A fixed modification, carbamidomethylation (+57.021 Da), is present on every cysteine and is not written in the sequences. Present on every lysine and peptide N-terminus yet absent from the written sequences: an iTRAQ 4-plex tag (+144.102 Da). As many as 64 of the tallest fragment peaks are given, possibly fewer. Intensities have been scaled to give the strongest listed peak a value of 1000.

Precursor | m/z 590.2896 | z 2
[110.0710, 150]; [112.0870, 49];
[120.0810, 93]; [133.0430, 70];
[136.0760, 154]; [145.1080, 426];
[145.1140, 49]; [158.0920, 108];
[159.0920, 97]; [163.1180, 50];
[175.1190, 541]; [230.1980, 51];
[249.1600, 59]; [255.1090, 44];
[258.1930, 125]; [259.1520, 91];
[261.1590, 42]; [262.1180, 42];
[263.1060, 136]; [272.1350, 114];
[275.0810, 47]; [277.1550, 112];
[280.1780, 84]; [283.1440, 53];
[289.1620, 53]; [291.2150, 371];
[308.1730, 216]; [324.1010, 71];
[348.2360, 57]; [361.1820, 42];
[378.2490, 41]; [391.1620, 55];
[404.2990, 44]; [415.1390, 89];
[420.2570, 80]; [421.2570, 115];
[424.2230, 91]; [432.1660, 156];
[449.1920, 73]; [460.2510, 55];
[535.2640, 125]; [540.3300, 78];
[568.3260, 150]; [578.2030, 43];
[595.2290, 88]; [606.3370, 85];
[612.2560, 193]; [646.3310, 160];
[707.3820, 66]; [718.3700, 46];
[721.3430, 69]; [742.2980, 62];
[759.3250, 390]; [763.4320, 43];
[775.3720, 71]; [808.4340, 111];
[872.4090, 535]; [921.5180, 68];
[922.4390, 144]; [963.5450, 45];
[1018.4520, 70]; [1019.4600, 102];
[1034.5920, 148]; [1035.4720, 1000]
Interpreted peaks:
175.1190 y1 +R
289.1620 y2 +N
449.1920 y3 +C
612.2560 y4 +Y
759.3250 y5 +F
872.4090 y6 +L
308.1730 b1 +Y
421.2570 b2 +L
568.3260 b3 +F
158.0920 y1-NH3
272.1350 y2-NH3
432.1660 y3-NH3
595.2290 y4-NH3
742.2980 y5-NH3
280.1780 a1
540.3300 a3
424.2230 LFY internal
112.0870 R-NH3 immonium
120.0810 F immonium
133.0430 C(cam) immonium
136.0760 Y immonium
145.1080 tag ion
Ranked matches:
  YLFYCNR (confidence 99%)
PTMs: only the fixed ones
Precursor error: -1.5 ppm
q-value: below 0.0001
Protein match: E3 ubiquitin-protein ligase ARIH1 (Arih1, Q9Z1K5)
Protein positions: 412-418
Residues whose order the peaks leave open: none

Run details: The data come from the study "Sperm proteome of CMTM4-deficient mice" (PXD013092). The material is from Mus musculus. Peptides were produced with trypsin as the protease. Mass spectrometer: Q Exactive.